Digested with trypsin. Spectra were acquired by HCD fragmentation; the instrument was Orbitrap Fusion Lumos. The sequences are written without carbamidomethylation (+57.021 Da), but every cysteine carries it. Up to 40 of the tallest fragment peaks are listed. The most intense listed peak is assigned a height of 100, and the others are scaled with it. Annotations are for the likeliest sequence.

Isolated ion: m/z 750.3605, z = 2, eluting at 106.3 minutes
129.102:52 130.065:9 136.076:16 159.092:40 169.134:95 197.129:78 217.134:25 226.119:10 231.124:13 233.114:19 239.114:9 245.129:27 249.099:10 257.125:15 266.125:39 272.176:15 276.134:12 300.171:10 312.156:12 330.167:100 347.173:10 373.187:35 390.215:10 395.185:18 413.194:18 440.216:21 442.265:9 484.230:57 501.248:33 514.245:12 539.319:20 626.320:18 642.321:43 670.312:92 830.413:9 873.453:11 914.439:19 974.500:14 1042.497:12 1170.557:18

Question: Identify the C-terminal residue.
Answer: D = aspartate.

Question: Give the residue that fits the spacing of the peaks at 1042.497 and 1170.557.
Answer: They sit 128.060 apart, and that matches glutamine (Q) (residue mass 128.059).

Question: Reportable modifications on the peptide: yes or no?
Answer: None to report.

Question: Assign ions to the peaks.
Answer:
233.114,y2 +VD
330.167,y3 +P
830.413,y7
266.125,b2 +HQ
413.194,b3 +F
484.230,b4 +A
670.312,b5 +W
914.439,b7 +PF
1042.497,b8 +Q
1170.557,b9 +Q
312.156,y3-H2O
440.216,y4-H2O
249.099,b2-NH3
395.185,b3-H2O
642.321,a5
169.134,PV-CO internal
197.129,PV internal
217.134,PF-CO internal
226.119,QP internal
245.129,PF internal
257.125,QQ internal
276.134,QF internal
347.173,QFA internal
373.187,PFQ internal
501.248,PFQQ internal
159.092,imm W

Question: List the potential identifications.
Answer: HQFAWPFQQPVD
Estimated probability: 99%

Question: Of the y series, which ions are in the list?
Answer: y2, y3 and y7.

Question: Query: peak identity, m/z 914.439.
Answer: The signal at m/z 914.439 is annotated b7: the first 7 residues (HQFAWPF), charge 1+.

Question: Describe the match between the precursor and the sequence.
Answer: Computed m/z 750.3570, giving +4.7 ppm error.